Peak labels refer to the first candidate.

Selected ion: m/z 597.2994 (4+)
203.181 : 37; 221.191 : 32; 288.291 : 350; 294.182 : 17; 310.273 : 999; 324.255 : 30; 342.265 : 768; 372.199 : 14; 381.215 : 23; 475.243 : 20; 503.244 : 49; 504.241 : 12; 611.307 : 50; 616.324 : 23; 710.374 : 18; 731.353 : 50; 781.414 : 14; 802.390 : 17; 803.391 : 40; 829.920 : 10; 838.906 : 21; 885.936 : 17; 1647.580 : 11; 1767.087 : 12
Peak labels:
y2	294.182
b3	372.199
y3	381.215
a4	475.243
b4	503.244
y5	611.307
b5	616.324
y6	710.374
b6	731.353
y7	781.414
b7	802.390
b13 2+	803.391
b14 2+	838.906
y15 2+	885.936
Leading candidate: RQSMLDAIEREFEAVTESFK
Confidence: very likely
Modifications: none
Molecular formula: C103H164N28O35S
Calculated monoisotopic mass: 2385.1635 Da
Precursor error: +2.1 ppm
Share of listed intensity explained: 14%
Stretches of unproven order: R1-S3, I8-E13, T16-E17, F19-K20

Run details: Proteolysis was carried out with trypsin. Measured on Q Exactive (HCD).